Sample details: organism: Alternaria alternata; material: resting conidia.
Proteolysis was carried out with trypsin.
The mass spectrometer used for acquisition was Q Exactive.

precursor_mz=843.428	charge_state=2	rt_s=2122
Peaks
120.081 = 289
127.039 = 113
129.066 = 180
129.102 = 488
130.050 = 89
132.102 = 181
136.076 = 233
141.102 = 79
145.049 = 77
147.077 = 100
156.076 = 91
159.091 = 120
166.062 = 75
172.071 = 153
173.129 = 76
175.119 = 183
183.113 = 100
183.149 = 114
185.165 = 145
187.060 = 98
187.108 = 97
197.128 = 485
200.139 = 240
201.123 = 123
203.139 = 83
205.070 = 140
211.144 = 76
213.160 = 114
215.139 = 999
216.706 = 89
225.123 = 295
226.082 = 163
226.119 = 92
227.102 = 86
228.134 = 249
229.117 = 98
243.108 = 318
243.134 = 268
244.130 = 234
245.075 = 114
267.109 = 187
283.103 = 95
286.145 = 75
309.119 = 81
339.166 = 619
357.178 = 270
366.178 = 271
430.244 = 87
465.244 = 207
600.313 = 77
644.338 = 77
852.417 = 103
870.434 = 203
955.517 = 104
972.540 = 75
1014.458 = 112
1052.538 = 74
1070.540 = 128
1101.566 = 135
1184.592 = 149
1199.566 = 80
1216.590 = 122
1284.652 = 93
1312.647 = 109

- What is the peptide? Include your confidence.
  EINLDERISNQNGAL (confidence 99%)

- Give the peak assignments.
  132.102 [y1] | 203.139 [y2] | 215.139 [a2] | 225.123 [b2-H2O] | 243.108 [NGA internal] | 243.134 [b2] | 339.166 [b3-H2O] | 357.178 [b3] | 852.417 [b7-H2O] | 870.434 [b7] | 1052.538 [b9-H2O] | 1070.540 [b9] | 1101.566 [y10] | 1184.592 [b10] | 1199.566 [y11-NH3] | 1216.590 [y11] | 1284.652 [a11] | 1312.647 [b11]